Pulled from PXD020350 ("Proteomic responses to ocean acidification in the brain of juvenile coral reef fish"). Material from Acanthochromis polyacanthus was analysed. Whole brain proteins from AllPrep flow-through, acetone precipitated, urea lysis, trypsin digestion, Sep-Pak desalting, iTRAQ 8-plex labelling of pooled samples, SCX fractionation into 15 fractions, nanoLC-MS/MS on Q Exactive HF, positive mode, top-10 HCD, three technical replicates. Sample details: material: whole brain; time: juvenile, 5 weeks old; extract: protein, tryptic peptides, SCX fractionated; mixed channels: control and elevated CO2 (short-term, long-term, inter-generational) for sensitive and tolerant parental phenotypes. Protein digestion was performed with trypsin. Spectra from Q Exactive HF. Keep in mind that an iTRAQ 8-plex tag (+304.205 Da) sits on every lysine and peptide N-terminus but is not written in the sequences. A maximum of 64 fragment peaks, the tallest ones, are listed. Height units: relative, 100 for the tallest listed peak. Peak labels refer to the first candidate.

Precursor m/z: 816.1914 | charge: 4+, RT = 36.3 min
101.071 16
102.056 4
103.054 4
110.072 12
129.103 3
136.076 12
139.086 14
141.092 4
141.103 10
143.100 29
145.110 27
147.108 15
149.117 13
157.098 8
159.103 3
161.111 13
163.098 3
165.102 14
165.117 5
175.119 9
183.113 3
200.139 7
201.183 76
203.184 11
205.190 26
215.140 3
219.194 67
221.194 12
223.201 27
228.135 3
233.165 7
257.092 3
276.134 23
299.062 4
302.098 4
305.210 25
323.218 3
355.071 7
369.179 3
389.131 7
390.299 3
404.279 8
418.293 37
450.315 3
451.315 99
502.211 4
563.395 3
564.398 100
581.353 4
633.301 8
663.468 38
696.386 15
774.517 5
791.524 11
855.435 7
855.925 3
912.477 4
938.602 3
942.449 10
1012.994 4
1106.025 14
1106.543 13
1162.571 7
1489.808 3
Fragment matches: 451.315 is y1 +K | 564.398 is y2 +L | 663.468 is y3 +V | 791.524 is y4 +Q | 938.602 is y5 +F | 418.293 is b1 +I | 581.353 is b2 +Y | 696.386 is b3 +D | 942.449 is b5 +MD | 1489.808 is b7 +KD | 855.435 is b9(2+) +GY | 1012.994 is b12(2+) +ISN[+0.9840] | 1106.025 is b14(2+) +GE | 1162.571 is b15(2+) +L | 774.517 is y4-NH3 | 390.299 is a1 | 302.098 is N[+0.9840]GE internal | 389.131 is SN[+0.9840]GE internal | 101.071 is imm(Q) | 102.056 is imm(E) | 136.076 is imm(Y) | 305.210 is whole tag
Suggested sequence: IYDMDKDGYISN[+0.9840]GELFQVLK
Confidence: 0.80
Could also be: another sequence or form [0.20]
Measured neutral mass: 3260.736 Da